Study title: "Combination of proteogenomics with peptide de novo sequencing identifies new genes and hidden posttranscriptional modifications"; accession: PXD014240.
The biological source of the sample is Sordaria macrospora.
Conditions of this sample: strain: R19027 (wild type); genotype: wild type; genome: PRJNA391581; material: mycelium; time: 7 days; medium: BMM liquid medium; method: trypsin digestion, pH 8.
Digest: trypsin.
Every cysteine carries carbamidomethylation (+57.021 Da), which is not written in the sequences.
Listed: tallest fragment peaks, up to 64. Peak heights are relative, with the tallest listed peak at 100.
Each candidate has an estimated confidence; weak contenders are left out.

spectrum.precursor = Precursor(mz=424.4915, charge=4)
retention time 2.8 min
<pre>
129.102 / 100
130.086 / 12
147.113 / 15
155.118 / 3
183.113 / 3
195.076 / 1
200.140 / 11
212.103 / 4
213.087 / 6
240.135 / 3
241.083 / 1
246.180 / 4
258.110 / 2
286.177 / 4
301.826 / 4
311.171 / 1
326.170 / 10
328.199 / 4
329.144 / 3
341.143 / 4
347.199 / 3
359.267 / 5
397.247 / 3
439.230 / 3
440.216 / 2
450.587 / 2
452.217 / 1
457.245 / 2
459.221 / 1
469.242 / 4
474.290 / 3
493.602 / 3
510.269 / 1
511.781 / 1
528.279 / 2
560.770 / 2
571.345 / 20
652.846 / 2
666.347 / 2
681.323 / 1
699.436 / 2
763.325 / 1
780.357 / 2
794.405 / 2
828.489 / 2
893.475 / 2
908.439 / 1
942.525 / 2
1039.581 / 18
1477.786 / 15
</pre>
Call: AKQEAKPNEKPDLVK - 99%
Calculated mass: 1693.9363 Da
Intensity explained: 86%
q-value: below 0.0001
Fragment matches: y_1 at 147.113, y_2 at 246.180, y_3 at 359.267, y_4 at 474.290, y_5 at 571.345, y_5 2+ at 286.177, y_6 at 699.436, y_7 at 828.489, y_8 at 942.525, y_9 at 1039.581, y_9 3+ at 347.199, b_2 at 200.140, b_3 at 328.199, b_4 at 457.245, b_5 at 528.279, y_1-H2O at 129.102, y_1-NH3 at 130.086, y_9-NH3 2+ at 511.781, y_13-H2O at 1477.786, b_2-NH3 at 183.113, b_3-NH3 at 311.171, b_4-H2O at 439.230, b_4-NH3 at 440.216, b_5-H2O at 510.269, internal-PN at 212.103, internal-PD at 213.087, internal-QE at 258.110, internal-PDL at 326.170, internal-QEA at 329.144, internal-KPNE at 469.242, internal-PNEKPD at 681.323